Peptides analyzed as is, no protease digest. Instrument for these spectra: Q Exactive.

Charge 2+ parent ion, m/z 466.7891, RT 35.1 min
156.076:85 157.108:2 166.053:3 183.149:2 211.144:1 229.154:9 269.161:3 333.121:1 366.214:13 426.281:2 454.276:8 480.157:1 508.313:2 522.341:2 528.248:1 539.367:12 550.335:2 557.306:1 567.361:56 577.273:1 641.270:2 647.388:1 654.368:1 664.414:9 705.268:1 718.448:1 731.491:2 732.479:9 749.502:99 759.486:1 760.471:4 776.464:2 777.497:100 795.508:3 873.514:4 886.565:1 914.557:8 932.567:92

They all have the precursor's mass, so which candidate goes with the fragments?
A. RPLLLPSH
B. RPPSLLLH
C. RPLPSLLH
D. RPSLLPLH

Chosen: D (RPSLLPLH).

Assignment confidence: 99%
Annotated peaks:
mz,ion
777.497,b(7)
749.502,a(7)
932.567,precursor
156.076,y(1)
567.361,b(5)
366.214,y(3)
539.367,a(5)
664.414,b(6)
454.276,b(4)
760.471,b(7)-NH3
269.161,y(2)
550.335,b(5)-NH3
183.149,LP-CO internal
508.313,PSLLP internal
776.464,y(7)
426.281,a(4)
759.486,b(7)-H2O
211.144,LP internal
647.388,b(6)-NH3